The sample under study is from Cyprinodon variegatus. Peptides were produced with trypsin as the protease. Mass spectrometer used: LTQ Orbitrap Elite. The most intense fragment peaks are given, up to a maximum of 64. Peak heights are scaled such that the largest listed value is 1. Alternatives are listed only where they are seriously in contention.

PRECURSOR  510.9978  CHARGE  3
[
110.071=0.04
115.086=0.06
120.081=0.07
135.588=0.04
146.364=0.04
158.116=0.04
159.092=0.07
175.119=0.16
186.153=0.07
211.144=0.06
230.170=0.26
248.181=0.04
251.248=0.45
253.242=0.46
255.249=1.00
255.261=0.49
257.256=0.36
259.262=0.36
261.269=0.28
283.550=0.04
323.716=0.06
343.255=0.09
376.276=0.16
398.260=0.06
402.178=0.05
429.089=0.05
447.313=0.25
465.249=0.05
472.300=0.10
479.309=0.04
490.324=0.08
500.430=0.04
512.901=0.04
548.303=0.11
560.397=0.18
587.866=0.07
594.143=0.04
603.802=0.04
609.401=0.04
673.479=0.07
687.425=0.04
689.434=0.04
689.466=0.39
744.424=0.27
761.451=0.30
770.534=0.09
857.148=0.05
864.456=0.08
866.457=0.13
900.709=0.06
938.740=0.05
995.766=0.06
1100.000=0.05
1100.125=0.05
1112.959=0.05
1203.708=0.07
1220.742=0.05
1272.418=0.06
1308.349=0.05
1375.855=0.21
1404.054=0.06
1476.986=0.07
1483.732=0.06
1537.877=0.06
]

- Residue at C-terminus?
  Lysine (K).

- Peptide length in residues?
  Number of residues: 9.

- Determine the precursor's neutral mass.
  Evaluating 3 × (m/z − 1.00728) gives 1529.972 Da.

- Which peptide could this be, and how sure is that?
  (+229.16)-LFRDPLLAK(+229.16)
Certainty: 99%
Not ruled out: none

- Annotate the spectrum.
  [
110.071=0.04 [?]
115.086=0.06 [?]
120.081=0.07 [immonium F]
135.588=0.04 [?]
146.364=0.04 [?]
158.116=0.04 [?]
159.092=0.07 [?]
175.119=0.16 [?]
186.153=0.07 [?]
211.144=0.06 [?]
230.170=0.26 [tag ion]
248.181=0.04 [?]
251.248=0.45 [?]
253.242=0.46 [?]
255.249=1.00 [?]
255.261=0.49 [?]
257.256=0.36 [?]
259.262=0.36 [?]
261.269=0.28 [?]
283.550=0.04 [?]
323.716=0.06 [b3 2+]
343.255=0.09 [b1]
376.276=0.16 [y1]
398.260=0.06 [?]
402.178=0.05 [?]
429.089=0.05 [?]
447.313=0.25 [y2]
465.249=0.05 [?]
472.300=0.10 [?]
479.309=0.04 [?]
490.324=0.08 [b2]
500.430=0.04 [?]
512.901=0.04 [?]
548.303=0.11 [?]
560.397=0.18 [y3]
587.866=0.07 [?]
594.143=0.04 [?]
603.802=0.04 [?]
609.401=0.04 [?]
673.479=0.07 [y4]
687.425=0.04 [?]
689.434=0.04 [?]
689.466=0.39 [?]
744.424=0.27 [b4-NH3]
761.451=0.30 [b4]
770.534=0.09 [y5]
857.148=0.05 [?]
864.456=0.08 [?]
866.457=0.13 [?]
900.709=0.06 [?]
938.740=0.05 [?]
995.766=0.06 [?]
1100.000=0.05 [?]
1100.125=0.05 [?]
1112.959=0.05 [?]
1203.708=0.07 [?]
1220.742=0.05 [?]
1272.418=0.06 [?]
1308.349=0.05 [?]
1375.855=0.21 [?]
1404.054=0.06 [?]
1476.986=0.07 [?]
1483.732=0.06 [?]
1537.877=0.06 [?]
]